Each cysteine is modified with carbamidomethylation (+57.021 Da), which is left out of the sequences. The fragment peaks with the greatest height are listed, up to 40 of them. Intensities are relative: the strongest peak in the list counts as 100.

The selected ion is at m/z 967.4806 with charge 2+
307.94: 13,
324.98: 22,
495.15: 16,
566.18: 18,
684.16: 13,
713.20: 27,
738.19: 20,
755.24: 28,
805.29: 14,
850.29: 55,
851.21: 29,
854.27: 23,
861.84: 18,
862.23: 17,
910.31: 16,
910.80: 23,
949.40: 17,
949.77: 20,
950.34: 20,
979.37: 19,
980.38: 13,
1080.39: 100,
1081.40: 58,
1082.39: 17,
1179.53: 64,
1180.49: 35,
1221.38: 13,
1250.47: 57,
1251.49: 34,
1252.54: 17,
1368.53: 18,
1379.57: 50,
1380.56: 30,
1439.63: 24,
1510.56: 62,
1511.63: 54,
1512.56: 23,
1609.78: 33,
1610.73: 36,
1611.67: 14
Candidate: NPIVMEAVTEHFAGSGFK
Conf.: firm
Elemental formula: C87H132N22O26S; Calculated mass: 1932.9404 Da; Mass error: +3.2 ppm; Share of listed intensity explained: 86%; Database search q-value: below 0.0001; Observed mass: 1932.947 Da
Interpreted peaks: y5 495.15, y6 566.18, y7 713.20, y8 850.29, y9 979.37, y10 1080.39, y11 1179.53, y12 1250.47, y13 1379.57, y14 1510.56, y15 1609.78, y15(2+) 805.29, y16(2+) 861.84, y17(2+) 910.80, b3 324.98, b6 684.16, b7 755.24, b8 854.27, b11 1221.38, b12 1368.53, b13 1439.63, b3-NH3 307.94, b7-NH3 738.19, y8 13C 851.21, y9 13C 980.38, y10 13C 1081.40, y11 13C 1180.49, y12 13C 1251.49, y13 13C 1380.56, y14 13C 1511.63, y15 13C 1610.73

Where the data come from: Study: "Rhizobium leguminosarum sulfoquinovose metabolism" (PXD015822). The sample analysed here came from Rhizobium cf. leguminosarum. Experimental condition: material: whole cell lysate; treatment: sulfoquinovose. Digest: trypsin. Measured on LTQ Orbitrap Elite (CID). Fragments were measured at unit resolution, so match them within 0.5 m/z.